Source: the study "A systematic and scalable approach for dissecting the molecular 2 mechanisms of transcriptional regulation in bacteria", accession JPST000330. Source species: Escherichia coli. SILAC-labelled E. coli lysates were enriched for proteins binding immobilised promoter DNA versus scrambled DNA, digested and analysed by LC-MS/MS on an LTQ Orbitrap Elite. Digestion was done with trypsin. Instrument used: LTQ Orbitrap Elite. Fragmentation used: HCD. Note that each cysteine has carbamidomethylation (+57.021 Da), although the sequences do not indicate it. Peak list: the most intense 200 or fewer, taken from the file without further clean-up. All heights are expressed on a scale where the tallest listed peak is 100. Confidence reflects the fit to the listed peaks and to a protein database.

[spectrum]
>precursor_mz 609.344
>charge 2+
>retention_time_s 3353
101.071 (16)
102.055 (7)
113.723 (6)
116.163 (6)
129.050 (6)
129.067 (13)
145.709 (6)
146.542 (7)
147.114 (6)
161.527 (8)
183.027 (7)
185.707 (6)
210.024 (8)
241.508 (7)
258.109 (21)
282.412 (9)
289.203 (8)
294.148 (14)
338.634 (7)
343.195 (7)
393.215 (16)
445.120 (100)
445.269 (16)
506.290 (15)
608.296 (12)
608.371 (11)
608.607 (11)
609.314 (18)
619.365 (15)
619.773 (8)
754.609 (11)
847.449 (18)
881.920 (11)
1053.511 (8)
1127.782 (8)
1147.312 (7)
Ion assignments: b3+ = 258.11 | a2+ = 101.07 | y3+ = 393.22 | y5+ = 619.37 | y4+ = 506.29 | y2+ = 294.15 | b2+ = 129.07 | imm. E = 102.06 | y1+ = 147.11
Peptide candidates:
  GAELDLLIVM[Oxidation]K (confidence 99%)
Explained intensity: 27%; Cleavages seen: 7 of 10; Organism: Escherichia coli; Precursor neutral mass: 1216.673 Da; Order not fixed by the main ion series: G1-A2, L4-L6